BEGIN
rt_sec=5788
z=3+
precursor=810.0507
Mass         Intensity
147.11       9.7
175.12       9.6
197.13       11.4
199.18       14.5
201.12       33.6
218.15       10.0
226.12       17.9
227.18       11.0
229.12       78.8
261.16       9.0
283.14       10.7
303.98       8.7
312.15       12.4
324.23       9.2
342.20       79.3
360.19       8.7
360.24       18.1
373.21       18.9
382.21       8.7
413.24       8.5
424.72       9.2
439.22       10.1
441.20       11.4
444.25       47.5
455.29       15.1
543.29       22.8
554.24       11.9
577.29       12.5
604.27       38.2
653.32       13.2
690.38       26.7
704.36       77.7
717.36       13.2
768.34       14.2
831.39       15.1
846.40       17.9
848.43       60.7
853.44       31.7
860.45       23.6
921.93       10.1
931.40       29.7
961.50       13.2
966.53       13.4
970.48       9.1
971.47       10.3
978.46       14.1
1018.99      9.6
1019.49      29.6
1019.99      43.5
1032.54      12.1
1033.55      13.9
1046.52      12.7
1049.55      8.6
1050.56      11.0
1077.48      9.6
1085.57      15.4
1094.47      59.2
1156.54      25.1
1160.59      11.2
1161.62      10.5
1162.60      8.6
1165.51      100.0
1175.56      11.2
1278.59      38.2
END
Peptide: SGPFELEAFYSDPQGVPYPEAK
Probability: 90%
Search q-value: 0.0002; Protein: Heat shock protein 105 kDa (HSPH1, Q0IIM3); Location: 437-458; Species: Bos taurus; Precursor neutral mass: 2427.130 Da; Stretches of unproven order: S1-A8, Y10-D12, P13-Q14, G15-V16, P17-Y18, P19-E20
Marked peaks:
m/z 147.11: y1
m/z 201.12: y2-17
m/z 218.15: y2
m/z 283.14: int. PQG
m/z 360.19: int. VPY
m/z 382.21: int. PQGV
m/z 444.25: y4
m/z 543.29: y10^2
m/z 704.36: y6
m/z 831.39: b8
m/z 860.45: y8
m/z 978.46: b9
m/z 1085.57: y10
Likely interfering peptide: DLLIAYYDVDYEK/2 at m/z 810.40, with b2 229.12, b3 342.20, y3 439.22, b4 455.29, y4 554.24, y5 653.32, y6 768.34, y7 931.40, y8 1094.47, y9 1165.51, y10 1278.59

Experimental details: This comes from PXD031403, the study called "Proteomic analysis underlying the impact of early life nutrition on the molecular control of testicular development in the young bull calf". The origin of the sample is Bos taurus. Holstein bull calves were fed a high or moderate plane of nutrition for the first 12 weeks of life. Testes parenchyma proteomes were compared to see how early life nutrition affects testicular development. The sample: material: testes parenchyma. Proteolysis was carried out with trypsin. MS instrument: Q Exactive | fragmentation: HCD.